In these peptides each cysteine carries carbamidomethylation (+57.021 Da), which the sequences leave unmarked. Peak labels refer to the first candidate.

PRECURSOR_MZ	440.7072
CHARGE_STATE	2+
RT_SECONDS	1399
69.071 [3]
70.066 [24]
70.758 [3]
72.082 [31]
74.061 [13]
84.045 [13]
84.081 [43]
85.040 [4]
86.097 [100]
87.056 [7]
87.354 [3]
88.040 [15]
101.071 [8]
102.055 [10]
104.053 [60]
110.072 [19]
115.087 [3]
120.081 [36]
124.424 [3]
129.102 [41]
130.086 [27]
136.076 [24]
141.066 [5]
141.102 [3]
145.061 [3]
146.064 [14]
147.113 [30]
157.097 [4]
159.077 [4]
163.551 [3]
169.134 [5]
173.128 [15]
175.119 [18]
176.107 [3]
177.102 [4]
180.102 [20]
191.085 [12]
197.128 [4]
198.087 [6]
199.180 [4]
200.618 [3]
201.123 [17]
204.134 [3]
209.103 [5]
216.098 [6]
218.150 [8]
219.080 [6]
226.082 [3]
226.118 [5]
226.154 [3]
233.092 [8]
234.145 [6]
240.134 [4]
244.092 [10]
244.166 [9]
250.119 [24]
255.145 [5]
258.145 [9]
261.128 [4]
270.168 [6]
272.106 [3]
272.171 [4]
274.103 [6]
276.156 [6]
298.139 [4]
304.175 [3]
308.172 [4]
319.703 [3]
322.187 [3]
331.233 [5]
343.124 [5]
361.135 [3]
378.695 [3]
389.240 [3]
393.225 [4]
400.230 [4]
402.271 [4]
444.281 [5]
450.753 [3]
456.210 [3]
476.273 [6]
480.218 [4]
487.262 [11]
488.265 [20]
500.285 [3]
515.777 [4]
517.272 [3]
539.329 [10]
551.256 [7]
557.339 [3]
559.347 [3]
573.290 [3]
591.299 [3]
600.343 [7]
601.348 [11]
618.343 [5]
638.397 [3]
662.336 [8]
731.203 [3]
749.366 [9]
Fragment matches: 147.113: y1 +K, 276.156: y2 +E, 389.240: y3 +I, 476.273: y4 +S, 591.299: y5 +D, 662.336: y6 +A, 749.366: y7 +S, 219.080: b2 +MS, 129.102: y1-H2O, 130.086: y1-NH3, 258.145: y2-H2O, 573.290: y5-H2O, 272.106: b3-H2O, 191.085: a2, 274.103: SAD internal, 361.135: SADS internal, 84.045: imm E-H2O, 84.081: imm K-NH3, 86.097: imm L/I, 88.040: imm D, 102.055: imm E, 104.053: imm M
Candidate: MSADSIEK - 0.99
Elemental formula: C35H61N9O15S
Precursor error: -1.1 ppm
Intensity explained: 42%
Cleavages seen: 7 of 7
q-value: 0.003
Protein: Malignant T-cell-amplified sequence (MCTS2, A0A671WDS0)
Organism: Sparus aurata

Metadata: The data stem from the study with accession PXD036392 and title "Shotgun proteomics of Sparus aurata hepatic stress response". The sample was obtained from Sparus aurata. Digestion enzyme: trypsin. Spectrometer: Q Exactive.